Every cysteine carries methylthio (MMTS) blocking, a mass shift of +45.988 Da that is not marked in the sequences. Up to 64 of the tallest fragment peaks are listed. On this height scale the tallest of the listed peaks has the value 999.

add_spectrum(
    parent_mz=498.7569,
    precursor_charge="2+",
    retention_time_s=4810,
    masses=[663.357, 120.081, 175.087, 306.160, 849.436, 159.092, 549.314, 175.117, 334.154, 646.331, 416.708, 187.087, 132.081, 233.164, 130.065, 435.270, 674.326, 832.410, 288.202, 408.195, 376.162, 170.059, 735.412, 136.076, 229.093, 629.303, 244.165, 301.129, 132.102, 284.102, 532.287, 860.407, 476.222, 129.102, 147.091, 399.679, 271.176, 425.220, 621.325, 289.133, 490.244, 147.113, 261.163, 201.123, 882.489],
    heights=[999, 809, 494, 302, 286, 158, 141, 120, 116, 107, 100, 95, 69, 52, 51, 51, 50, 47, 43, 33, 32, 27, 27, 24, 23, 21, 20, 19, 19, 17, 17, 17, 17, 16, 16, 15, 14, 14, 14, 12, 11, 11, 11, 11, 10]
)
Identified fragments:
y1 175.12
y2 288.20
y3 435.27
y4 549.31
y5 663.36
y6 849.44
y6++ 425.22
b2 334.15
y2-NH3 271.18
y4-NH3 532.29
y5-NH3 646.33
y6-NH3 832.41
y6-NH3++ 416.71
a2 306.16
precursor-NH3++ 490.24
internal NN 229.09
internal WN 301.13
internal NNF 376.16
F immonium 120.08
W immonium 159.09
Assignment: FWNNFLR
Confidence in the match: 99%
Elemental formula: C49H65N13O10
Calculated mass: 995.4977 Da
Precursor mass error: +1.5 ppm
Matched intensity: 75%
From protein: NADH dehydrogenase [ubiquinone] 1 beta subcomplex subunit 6 (Ndufb6, A6IIR1)
Location: 46-52
Organism: Rattus norvegicus
Residues the ladder does not order: none

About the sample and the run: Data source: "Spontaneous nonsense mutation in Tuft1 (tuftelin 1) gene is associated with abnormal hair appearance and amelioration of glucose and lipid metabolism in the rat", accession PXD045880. The sample originates from Rattus norvegicus. The sample: strain: BXH6 recombinant inbred; material: liver; genotype: Tuft1 nonsense mutant. The digestion used trypsin. Measured on Orbitrap Exploris 480 (HCD).